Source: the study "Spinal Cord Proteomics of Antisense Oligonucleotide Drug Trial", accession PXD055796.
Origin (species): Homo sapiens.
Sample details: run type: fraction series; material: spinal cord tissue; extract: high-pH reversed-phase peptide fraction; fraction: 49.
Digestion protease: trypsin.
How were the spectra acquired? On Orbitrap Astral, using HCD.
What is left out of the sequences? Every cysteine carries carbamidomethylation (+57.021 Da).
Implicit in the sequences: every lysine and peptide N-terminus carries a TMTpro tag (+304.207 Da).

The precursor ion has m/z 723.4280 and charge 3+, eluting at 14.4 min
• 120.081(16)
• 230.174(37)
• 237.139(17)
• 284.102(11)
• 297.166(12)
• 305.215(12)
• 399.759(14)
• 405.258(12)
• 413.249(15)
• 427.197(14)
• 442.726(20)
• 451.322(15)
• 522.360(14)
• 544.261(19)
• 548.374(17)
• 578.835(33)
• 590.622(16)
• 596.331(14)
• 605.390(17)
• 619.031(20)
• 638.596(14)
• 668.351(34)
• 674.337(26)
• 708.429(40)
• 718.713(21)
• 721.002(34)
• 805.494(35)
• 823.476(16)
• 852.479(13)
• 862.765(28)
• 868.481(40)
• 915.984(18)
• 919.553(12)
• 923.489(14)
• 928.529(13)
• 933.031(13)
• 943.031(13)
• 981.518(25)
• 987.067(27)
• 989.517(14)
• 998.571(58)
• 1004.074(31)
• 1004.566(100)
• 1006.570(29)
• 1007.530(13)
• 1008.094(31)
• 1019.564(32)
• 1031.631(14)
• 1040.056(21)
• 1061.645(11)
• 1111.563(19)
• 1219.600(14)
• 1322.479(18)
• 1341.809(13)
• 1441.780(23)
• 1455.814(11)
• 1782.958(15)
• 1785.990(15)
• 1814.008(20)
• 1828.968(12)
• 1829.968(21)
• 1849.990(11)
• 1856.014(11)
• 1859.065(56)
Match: FTDALELLRPWAK 90%
PTMs: only the fixed ones; Monoisotopic mass: 2167.2651 Da; Explained intensity: 15%; Bonds covered: 7 of 12; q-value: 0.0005; From protein: Tetratricopeptide repeat protein 39B (TTC39B, Q5VTQ0)
Interpreted peaks:
mz,ion
120.081,imm F
305.215,cleaved tag
451.322,y1
522.360,y2
668.351,b3
708.429,y3
805.494,y4
852.479,b5
981.518,b6